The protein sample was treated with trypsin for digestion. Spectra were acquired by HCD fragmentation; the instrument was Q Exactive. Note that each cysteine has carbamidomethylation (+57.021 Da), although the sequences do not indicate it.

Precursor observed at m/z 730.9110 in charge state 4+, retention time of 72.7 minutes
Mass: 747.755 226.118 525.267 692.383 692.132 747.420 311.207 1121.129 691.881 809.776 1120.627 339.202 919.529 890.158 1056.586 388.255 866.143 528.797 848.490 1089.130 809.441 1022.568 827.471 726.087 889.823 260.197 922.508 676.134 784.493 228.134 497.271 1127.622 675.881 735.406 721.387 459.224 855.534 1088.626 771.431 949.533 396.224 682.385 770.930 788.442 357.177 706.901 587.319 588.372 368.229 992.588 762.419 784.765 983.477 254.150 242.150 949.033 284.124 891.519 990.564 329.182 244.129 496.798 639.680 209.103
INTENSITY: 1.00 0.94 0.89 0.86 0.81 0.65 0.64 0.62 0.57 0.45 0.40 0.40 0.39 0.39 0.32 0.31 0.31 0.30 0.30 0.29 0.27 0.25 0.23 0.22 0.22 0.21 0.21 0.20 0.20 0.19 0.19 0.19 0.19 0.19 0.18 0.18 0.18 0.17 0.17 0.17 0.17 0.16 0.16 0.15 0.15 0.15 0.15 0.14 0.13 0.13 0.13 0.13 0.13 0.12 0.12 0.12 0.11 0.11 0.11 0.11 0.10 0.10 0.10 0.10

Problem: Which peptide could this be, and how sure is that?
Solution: GVPAGLGEPVFDKLQATLAHALM[Oxidation]SIGAIK
Conf.: 90%
Other candidates: none found

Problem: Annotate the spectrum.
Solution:
226.118,internal PAG
228.134,internal GLG
242.150,internal AGL
254.150,b3
260.197,y2
284.124,internal GEP
329.182,internal SIGA
339.202,internal PAGL
357.177,internal GLGE
388.255,y4
396.224,internal PAGLG
459.224,internal PVFD
496.798,y10-CH4SO++
525.267,internal PAGLGE
528.797,y10++
587.319,internal PVFDK
588.372,y6
691.881,y27++++
692.132,y27++++ isotope
692.383,y27++++ 2nd isotope
706.901,y14++
735.406,y7
747.420,y21+++
747.755,y21+++ isotope
762.419,y15-NH3++
770.930,y15++
771.431,y15++ isotope
784.493,y8-CH4SO
809.441,y23+++
809.776,y23+++ isotope
827.471,y16++
848.490,y8
855.534,y9-CH4SO
866.143,y25+++
889.823,y26+++
890.158,y26+++ isotope
891.519,y17++
919.529,y9
949.033,y18++
949.533,y18++ isotope
990.564,y19-CH4SO++
992.588,y10-CH4SO
1022.568,y19++
1056.586,y10
1088.626,y21-CH4SO++
1089.130,y21-CH4SO++ isotope
1120.627,y21++
1121.129,y21++ isotope
1127.622,y11